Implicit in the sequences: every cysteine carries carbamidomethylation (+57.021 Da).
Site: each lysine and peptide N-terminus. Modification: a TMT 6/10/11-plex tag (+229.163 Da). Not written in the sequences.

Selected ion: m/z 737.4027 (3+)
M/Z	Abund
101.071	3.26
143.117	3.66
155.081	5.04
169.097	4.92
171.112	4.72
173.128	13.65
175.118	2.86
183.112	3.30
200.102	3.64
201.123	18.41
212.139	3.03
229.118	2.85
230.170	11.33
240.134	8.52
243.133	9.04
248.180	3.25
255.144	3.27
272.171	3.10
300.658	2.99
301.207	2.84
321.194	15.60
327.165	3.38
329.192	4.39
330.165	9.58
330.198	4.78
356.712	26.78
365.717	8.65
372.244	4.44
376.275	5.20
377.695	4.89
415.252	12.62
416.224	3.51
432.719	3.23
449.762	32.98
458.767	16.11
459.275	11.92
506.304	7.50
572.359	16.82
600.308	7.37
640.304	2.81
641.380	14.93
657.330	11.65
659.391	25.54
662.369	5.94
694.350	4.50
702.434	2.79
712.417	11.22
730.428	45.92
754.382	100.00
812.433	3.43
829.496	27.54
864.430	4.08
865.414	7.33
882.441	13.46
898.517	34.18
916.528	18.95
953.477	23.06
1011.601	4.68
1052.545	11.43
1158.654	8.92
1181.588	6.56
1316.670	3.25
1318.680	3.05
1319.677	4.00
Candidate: AASISAVSLEVAQPGPSSGPR 99%
Modifications: only the fixed ones | Formula: C92[13C]4H161N26[15N]O32 | Theoretical neutral mass: 2209.1906 Da | Precursor mass error: -1.9 ppm | Bond coverage: 19 of 20 | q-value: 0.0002 | Protein: Basement membrane-specific heparan sulfate proteoglycan core protein (Hspg2, E9PZ16) | Position in protein: 1503-1523 | Protein's organism: Mus musculus | Residues whose order the peaks leave open: P16-S17
Ion assignments: 101.07 (Q immonium); 143.12 (int. AV-28); 155.08 (int. PG); 171.11 (int. AV); 173.13 (int. SI-28); 175.12 (y1); 183.11 (int. SI-18); 200.10 (y4-17(2+)); 201.12 (int. SI); 229.12 (int. EV); 230.17 (tag ion); 243.13 (int. LE); 255.14 (y2-17); 272.17 (y2); 300.66 (y6(2+)); 301.21 (b1); 329.19 (y3); 330.17 (int. SLE); 372.24 (b2); 377.70 (y8(2+)); 416.22 (y4); 432.72 (y9-18(2+)); 459.28 (b3); 572.36 (b4); 600.31 (y6); 640.30 (y7-17); 641.38 (b5-18); 657.33 (y7); 659.39 (b5); 702.43 (a6); 712.42 (b6-18); 730.43 (b6); 754.38 (y8); 829.50 (b7); 864.43 (y9-18); 865.41 (y9-17); 882.44 (y9); 898.52 (b8-18); 916.53 (b8); 953.48 (y10); 1011.60 (b9-18); 1052.55 (y11); 1158.65 (b10); 1181.59 (y12)

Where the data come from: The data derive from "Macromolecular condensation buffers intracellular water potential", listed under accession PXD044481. Species of origin: Mus musculus. Recorded for this sample: material: primary lung fibroblasts; tmt channels: control, hypoosmotic, hyperosmotic, low temperature, high temperature (duplicates) mixed in one run. For digestion, trypsin was used. Mass spectrometer: Q Exactive. Fragmentation method: HCD.